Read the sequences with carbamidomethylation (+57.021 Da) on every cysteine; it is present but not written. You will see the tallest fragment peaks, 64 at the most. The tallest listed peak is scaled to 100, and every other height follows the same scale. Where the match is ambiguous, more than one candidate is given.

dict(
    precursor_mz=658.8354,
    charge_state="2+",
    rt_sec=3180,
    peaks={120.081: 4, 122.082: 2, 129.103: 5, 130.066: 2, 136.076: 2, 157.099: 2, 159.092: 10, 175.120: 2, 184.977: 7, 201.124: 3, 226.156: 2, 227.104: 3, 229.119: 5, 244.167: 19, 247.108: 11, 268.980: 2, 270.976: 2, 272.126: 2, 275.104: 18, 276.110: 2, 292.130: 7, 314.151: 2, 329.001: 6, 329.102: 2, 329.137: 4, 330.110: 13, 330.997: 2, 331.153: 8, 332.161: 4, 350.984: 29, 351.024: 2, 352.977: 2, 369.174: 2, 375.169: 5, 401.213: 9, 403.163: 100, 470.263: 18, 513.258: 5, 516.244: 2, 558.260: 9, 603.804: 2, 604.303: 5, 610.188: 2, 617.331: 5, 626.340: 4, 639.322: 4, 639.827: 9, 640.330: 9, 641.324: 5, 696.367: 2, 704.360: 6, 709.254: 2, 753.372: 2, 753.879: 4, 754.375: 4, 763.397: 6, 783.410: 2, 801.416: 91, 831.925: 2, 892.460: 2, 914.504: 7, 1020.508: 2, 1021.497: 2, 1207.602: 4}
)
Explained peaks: y2 = 244.167, y4 = 470.263, y5 = 617.331, y6 = 704.360, y7 = 801.416, y7 2+ = 401.213, y8 = 914.504, b2 = 275.104, b3 = 403.163, b4 = 516.244, y1-H2O = 129.103, y2-H2O = 226.156, y7-H2O = 783.410, a2 = 247.108, a3 = 375.169, internal-PE = 227.104, internal-YQ = 292.130, internal-PSF-H2O = 314.151, internal-PSF = 332.161, internal-PSFPE = 558.260, imm F = 120.081, imm Y = 136.076
Proposed peptide: [Gln->pyro-Glu]-QYQLPSFPEPK (0.99)
Mods: cyclisation to pyroglutamate on the N-terminus
Formula: C63H89N13O18
Calculated mass: 1315.6449 Da
Taxon: Homo sapiens
Measured neutral mass: 1315.656 Da

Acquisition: Sample source (organism): Homo sapiens. The digesting enzyme was trypsin. Spectra were acquired by HCD fragmentation.